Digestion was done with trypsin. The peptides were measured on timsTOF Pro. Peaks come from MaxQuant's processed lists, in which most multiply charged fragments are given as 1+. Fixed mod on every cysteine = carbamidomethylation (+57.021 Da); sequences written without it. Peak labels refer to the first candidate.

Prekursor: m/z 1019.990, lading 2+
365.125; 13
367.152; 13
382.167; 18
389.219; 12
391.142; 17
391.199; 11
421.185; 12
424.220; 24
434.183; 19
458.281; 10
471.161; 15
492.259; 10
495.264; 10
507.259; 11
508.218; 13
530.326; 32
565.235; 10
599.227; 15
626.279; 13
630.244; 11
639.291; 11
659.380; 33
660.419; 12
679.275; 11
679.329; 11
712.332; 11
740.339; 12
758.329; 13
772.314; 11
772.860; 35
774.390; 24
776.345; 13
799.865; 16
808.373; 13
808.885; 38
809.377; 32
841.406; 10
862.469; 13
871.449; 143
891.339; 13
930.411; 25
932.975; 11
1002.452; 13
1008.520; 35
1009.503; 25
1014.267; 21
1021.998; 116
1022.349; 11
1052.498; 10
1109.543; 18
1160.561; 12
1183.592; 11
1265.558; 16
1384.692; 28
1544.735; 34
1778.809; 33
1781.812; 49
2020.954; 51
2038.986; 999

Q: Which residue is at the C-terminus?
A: R (arginine).

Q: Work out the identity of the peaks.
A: 530.326: y4, 659.380: y5, 774.390: y6, 871.449: y7, 1008.520: y8, 1109.543: y9, 1384.692: y12, 1544.735: y13, 772.860: y13++, 808.373: y14++, 1778.809: y15, 424.220: b3, 495.264: b4, 930.411: b8, 1265.558: b11, 799.865: y14-NH3++, 365.125: int(CGF), 508.218: int(LYAC)

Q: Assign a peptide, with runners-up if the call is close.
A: FLYACGFATHPDEELLR
Match probability: 99%

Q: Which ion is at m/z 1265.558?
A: What appears at m/z 1265.558 is b11, namely the first 11 residues (FLYACGFATHP), charge 1+.